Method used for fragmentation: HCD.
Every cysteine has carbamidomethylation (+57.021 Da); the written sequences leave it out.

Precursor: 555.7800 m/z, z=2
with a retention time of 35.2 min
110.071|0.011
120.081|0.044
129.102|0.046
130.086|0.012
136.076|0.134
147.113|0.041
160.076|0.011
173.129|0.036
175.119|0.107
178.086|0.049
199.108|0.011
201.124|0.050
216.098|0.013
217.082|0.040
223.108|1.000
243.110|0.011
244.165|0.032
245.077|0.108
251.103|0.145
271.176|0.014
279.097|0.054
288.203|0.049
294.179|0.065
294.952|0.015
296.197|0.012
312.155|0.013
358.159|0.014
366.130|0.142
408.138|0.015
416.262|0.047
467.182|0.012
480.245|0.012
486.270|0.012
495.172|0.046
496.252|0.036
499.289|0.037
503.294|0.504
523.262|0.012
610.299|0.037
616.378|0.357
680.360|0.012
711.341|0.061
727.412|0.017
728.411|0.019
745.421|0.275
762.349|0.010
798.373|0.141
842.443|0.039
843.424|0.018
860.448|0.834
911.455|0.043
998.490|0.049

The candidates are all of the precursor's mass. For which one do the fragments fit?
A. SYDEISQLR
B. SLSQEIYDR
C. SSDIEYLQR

It is A, SYDEISQLR. Matched b and y ions per candidate: 10 for A, 2 for B and 2 for C.

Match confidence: high, 90%
Fragment matches: y1 175.119, y2 288.203, y3 416.262, y4 503.294, y5 616.378, y6 745.421, y7 860.448, b2 251.103, b3 366.130, b4 495.172, y2-NH3 271.176, y4-NH3 486.270, y6-H2O 727.412, y7-H2O 842.443, y7-NH3 843.424, a2 223.108, internal-IS-CO 173.129, internal-IS 201.124, internal-SQ 216.098, internal-DE-CO 217.082, internal-DE 245.077, internal-YD 279.097, internal-DEI 358.159, internal-YDE 408.138, immonium Y 136.076